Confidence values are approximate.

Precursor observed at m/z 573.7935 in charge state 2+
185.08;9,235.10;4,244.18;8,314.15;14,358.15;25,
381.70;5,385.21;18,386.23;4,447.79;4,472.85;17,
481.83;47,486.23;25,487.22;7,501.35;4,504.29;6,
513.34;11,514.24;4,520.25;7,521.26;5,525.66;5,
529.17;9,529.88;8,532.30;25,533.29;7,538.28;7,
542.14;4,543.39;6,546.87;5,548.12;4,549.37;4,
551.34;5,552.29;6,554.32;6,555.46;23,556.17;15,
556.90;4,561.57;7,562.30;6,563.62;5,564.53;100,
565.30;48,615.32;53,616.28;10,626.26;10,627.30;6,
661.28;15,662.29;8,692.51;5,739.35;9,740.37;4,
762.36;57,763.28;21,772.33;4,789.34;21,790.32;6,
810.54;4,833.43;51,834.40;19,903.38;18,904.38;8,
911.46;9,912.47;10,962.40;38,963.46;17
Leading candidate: ALEAFEQNPK - secure, 99%
Cleavages seen: 8 of 9
Species: Ceratopteris richardii
Peaks accounted for: 185.08 [b2], 244.18 [y2], 314.15 [b3], 358.15 [y3], 381.70 [y6²⁺], 385.21 [b4], 386.23 [b4 iso1], 472.85 [y8-H2O²⁺], 481.83 [y8²⁺], 486.23 [y4], 487.22 [y4 iso1], 504.29 [a5], 532.30 [b5], 533.29 [b5 iso1], 538.28 [y9²⁺], 564.53 [precursor-H2O²⁺], 615.32 [y5], 616.28 [y5 iso1], 661.28 [b6], 662.29 [b6 iso1], 762.36 [y6], 763.28 [y6 iso1], 772.33 [b7-NH3], 789.34 [b7], 790.32 [b7 iso1], 833.43 [y7], 834.40 [y7 iso1], 903.38 [b8], 904.38 [b8 iso1], 962.40 [y8], 963.46 [y8 iso1]

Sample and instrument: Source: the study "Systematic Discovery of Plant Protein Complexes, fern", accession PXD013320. Species of origin: Ceratopteris richardii. Sample conditions: run type: fraction series; material: frond extract; extract: native extract, size exclusion chromatography. The proteins were cleaved with trypsin. The peptides were measured on Orbitrap Fusion. Fragment masses are of low resolution, good to about 0.5 m/z.